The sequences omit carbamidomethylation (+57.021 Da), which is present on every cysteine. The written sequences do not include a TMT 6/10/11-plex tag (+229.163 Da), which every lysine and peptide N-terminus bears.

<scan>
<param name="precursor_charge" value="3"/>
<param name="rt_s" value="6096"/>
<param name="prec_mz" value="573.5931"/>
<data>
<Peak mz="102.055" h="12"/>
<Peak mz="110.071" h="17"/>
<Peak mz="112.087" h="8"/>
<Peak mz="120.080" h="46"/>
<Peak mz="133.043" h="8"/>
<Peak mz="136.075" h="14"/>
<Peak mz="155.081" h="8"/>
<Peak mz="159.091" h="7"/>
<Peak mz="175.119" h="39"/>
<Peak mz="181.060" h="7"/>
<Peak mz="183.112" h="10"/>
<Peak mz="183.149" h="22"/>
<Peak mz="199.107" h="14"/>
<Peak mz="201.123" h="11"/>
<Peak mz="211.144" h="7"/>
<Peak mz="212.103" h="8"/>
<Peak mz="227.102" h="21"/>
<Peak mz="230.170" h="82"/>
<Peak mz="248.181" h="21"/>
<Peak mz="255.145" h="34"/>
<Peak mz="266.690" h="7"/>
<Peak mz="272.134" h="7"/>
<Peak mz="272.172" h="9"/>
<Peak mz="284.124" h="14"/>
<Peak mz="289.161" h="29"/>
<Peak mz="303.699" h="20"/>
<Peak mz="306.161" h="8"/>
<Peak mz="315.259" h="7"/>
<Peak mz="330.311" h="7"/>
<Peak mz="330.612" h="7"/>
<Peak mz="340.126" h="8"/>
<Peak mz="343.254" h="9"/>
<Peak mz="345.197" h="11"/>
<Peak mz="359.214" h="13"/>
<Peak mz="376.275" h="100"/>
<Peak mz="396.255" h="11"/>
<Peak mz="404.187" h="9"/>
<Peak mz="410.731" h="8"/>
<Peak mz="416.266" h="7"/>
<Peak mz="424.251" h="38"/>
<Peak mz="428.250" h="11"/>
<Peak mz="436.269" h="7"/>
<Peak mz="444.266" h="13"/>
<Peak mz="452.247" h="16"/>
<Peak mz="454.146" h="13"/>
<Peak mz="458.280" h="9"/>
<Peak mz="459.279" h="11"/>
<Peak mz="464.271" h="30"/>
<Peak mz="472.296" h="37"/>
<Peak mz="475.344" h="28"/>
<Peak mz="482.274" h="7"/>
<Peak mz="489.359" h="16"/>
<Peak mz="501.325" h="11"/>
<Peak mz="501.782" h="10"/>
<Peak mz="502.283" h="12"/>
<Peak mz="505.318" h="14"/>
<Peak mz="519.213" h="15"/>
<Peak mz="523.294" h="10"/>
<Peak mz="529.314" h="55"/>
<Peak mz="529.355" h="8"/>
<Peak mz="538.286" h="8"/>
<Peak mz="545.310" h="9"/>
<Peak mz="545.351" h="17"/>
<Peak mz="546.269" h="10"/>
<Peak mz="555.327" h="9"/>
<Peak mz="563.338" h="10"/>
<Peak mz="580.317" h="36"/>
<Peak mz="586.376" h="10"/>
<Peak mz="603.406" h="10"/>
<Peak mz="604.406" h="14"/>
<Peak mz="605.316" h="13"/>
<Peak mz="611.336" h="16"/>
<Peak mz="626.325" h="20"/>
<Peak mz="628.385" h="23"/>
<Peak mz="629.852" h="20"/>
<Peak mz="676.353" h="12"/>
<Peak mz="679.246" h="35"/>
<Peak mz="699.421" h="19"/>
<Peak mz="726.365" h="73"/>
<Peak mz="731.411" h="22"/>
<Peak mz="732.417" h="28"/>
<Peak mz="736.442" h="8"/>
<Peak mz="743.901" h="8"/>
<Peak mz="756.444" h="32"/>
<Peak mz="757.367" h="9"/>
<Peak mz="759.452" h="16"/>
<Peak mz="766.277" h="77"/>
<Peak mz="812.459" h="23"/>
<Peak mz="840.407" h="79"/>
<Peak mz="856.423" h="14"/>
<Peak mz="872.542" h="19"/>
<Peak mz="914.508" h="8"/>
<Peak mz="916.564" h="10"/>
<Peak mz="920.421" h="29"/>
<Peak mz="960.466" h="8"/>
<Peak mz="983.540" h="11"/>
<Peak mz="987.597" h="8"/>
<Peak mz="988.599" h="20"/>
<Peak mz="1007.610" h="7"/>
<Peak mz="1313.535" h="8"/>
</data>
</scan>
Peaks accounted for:
| m/z | ion |
|---|---|
| 230.170 | cleaved tag |
| 840.407 | b5 |
| 766.277 | y6 |
| 726.365 | b4 |
| 120.080 | imm F |
| 175.119 | y1 |
| 679.246 | y5 |
| 464.271 | b2 |
| 289.161 | y2 |
| 611.336 | b3 |
| 519.213 | y4 |
| 404.187 | y3 |
| 340.126 | y5++ |
| 133.043 | imm C(cam) |
| 112.087 | imm R-NH3 |
| 272.134 | y2-NH3 |
Best match: SFFDNISCDDNR (confidence 99%)
Modifications: only the fixed ones
Elemental formula: C69[13C]4H108N19[15N]O26S
Error: +0.3 ppm
Matched intensity: 30%
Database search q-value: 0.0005

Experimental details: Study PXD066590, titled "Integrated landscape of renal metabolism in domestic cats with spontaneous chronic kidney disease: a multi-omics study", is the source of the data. In terms of species, the sample is from Felis catus. Sample details: material: kidney cortex. The peptides come from proteins digested with trypsin. Data acquired on Orbitrap Fusion Lumos.